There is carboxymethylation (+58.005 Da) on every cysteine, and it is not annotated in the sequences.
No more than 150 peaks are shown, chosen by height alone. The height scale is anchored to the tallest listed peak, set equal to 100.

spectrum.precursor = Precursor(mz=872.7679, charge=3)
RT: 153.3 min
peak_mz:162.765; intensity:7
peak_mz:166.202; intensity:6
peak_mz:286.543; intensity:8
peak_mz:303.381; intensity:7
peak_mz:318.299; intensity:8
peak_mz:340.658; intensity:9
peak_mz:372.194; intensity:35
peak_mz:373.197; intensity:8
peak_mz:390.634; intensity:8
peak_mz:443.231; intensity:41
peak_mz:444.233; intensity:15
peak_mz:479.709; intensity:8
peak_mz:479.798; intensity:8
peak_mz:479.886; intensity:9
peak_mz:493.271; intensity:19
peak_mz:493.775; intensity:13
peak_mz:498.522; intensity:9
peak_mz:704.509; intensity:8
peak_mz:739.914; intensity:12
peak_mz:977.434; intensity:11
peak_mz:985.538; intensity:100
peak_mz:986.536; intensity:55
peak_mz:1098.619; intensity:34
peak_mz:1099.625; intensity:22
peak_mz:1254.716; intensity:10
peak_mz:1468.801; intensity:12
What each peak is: [(985.538, "y9"), (493.271, "y9++"), (1098.619, "y10"), (1254.716, "y12"), (372.194, "b3"), (443.231, "b4"), (373.197, "b3 13C"), (444.233, "b4 13C"), (493.775, "y9++ 13C"), (986.536, "y9 13C"), (1099.625, "y10 13C")]
First choice: [-17.0265]-QLFALSCTAEEQGVLPEDLSGVIR
Match confidence: possible, 60%
Precursor neutral mass: 2615.282 Da

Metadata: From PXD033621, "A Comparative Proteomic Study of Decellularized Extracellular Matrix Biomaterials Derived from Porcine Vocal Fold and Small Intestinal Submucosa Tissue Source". Taxon: Sus scrofa. The proteins had been digested by trypsin. Analysis was carried out on Orbitrap Fusion.